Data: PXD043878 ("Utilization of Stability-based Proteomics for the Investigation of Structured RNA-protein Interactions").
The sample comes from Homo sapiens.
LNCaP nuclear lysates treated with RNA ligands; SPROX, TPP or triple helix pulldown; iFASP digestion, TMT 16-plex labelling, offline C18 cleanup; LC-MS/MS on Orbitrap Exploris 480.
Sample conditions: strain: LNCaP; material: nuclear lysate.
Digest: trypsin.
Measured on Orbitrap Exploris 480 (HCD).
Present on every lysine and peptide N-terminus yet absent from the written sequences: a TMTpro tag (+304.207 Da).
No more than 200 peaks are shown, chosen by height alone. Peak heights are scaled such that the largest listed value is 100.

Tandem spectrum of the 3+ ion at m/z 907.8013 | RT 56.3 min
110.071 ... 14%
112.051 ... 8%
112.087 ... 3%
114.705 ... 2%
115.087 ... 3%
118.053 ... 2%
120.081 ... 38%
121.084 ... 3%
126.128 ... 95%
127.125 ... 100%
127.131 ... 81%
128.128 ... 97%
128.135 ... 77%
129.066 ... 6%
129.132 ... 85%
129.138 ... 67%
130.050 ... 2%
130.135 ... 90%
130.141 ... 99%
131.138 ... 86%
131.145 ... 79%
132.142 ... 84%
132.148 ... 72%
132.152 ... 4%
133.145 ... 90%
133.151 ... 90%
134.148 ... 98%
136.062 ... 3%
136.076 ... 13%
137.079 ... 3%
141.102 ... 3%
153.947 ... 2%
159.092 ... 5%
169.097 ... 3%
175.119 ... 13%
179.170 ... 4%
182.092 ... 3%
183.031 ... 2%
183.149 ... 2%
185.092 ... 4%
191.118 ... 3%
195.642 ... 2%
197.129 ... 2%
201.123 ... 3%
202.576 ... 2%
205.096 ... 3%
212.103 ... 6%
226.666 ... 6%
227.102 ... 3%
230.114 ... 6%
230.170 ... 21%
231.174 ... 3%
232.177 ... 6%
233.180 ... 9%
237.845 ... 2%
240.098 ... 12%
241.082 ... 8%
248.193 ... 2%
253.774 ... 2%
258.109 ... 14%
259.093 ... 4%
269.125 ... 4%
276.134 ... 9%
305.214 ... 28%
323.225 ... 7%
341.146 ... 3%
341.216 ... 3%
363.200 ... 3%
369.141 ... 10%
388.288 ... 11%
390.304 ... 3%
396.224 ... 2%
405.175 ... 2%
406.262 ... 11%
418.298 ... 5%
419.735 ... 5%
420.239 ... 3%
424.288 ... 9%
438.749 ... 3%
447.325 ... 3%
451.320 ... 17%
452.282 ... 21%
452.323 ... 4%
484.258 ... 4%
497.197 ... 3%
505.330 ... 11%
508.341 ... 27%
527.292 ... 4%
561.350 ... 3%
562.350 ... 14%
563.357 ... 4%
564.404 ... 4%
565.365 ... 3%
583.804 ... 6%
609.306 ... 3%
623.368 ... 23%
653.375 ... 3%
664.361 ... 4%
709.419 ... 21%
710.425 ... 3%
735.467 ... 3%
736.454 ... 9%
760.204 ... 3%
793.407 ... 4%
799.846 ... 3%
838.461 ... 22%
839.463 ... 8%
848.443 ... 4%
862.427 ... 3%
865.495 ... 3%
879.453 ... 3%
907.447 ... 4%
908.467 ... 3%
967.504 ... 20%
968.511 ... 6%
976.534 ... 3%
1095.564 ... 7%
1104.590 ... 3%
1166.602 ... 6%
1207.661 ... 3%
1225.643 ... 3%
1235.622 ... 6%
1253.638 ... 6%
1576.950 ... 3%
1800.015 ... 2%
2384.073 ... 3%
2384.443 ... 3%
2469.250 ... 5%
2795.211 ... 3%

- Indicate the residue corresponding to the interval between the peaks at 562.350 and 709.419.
  The residue mass of phenylalanine (F) is 147.068, which matches the gap of 147.069.

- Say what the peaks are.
  451.320 is y1 +K; 508.341 is y2 +G; 623.368 is y3 +D; 736.454 is y4 +I; 865.495 is y5 +E; 406.262 is b1 +T; 505.330 is b2 +V; 562.350 is b3 +G; 709.419 is b4 +F; 838.461 is b5 +E; 967.504 is b6 +E; 1095.564 is b7 +Q; 1166.602 is b8 +A; 1253.638 is b9 +S; 976.534 is y6-NH3; 1104.590 is y7-H2O; 1235.622 is b9-H2O; 1225.643 is a9; 212.103 is internal-ASA-H2O; 230.114 is internal-ASA; 405.175 is internal-FQE; 120.081 is imm F; 305.214 is intact tag; 126.128 is tag reporter; 127.125 is tag reporter; 127.131 is tag reporter; 128.128 is tag reporter; 128.135 is tag reporter; 129.132 is tag reporter; 129.138 is tag reporter; 130.135 is tag reporter; 130.141 is tag reporter; 131.138 is tag reporter; 131.145 is tag reporter; 132.142 is tag reporter; 132.148 is tag reporter; 132.152 is tag reporter; 133.145 is tag reporter; 133.151 is tag reporter; 134.148 is tag reporter; 121.084 is imm F M+1; 452.323 is y1 M+1; 563.357 is b3 M+1; 710.425 is b4 M+1; 839.463 is b5 M+1; 968.511 is b6 M+1

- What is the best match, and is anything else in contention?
  1) TVGFEEQASAFQEQEIDGK - 0.99

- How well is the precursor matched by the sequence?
  Compared with the calculated m/z (907.8003), the error amounts to +1.1 ppm.

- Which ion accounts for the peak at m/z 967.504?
  Peak at m/z 967.504, assigned b6: the first 6 residues (TVGFEE), charge 1+.

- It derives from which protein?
  Sterile alpha motif domain-containing protein 13 (SAMD13, Q5VXD3), residues 62 to 80.